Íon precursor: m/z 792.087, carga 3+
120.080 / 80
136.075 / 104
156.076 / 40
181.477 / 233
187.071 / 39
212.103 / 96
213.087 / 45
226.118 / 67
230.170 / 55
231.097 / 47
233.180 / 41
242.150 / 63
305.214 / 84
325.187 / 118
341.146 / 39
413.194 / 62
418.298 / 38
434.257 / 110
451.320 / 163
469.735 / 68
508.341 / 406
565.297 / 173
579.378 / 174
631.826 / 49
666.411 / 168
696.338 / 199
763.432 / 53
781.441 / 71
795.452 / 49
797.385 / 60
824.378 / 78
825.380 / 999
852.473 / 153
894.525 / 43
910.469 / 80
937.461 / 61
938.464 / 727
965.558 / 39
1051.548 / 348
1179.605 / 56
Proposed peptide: [+304.2071]-EMMEILQTELGESAGK[+304.2071], 0.99
Matched intensity: 75%
Backbone bonds with an ion: 14 of 15
Taxon: Mus musculus
Neutral mass: 2373.239 Da
Residues whose order the peaks leave open: T8-E9
Peak assignments: 187.07 GE internal; 213.09 TE-18 internal; 231.10 TE internal; 242.15 LQ internal; 305.21 cleaved tag; 434.26 b1; 451.32 y1; 508.34 y2; 565.30 b2; 579.38 y3; 666.41 y4; 696.34 b3; 795.45 y5; 797.39 a4; 825.38 b4; 852.47 y6; 910.47 a5; 938.46 b5; 965.56 y7; 1051.55 b6; 1179.61 b7

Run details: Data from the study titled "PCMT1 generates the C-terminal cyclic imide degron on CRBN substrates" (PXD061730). The study covers Homo sapiens and Mus musculus. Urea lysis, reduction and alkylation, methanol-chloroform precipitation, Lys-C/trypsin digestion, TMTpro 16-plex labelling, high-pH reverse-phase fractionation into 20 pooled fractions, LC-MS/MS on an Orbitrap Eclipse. Conditions of this sample: run type: fraction series; material: hippocampus; tmt channels: wild type and Crbn knockout mice (4 each); fraction: 7. The protease used was trypsin. Instrument: Orbitrap Eclipse, HCD.